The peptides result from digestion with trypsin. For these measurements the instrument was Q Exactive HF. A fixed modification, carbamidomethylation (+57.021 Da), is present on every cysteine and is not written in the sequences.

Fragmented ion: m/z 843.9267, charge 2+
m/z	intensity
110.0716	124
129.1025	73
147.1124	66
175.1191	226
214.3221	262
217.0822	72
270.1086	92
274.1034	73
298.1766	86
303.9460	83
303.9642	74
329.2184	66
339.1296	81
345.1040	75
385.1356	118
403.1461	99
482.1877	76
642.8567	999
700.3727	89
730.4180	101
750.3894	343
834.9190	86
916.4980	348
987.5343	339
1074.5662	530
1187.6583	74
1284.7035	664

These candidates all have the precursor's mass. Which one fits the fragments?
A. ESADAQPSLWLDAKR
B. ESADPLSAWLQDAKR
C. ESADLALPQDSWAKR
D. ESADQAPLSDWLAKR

Answer: B, ESADPLSAWLQDAKR.

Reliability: almost certain
Peak labels: 642.8567 y11++; 1284.7035 y11; 1074.5662 y9; 916.4980 y7; 987.5343 y8; 175.1191 y1; 385.1356 b4-H2O; 730.4180 y6; 403.1461 b4; 270.1086 b3-H2O; 700.3727 y12++; 834.9190 precursor-H2O++; 298.1766 int PLS; 482.1877 b5-H2O; 1187.6583 y10; 274.1034 int SAD; 217.0822 b2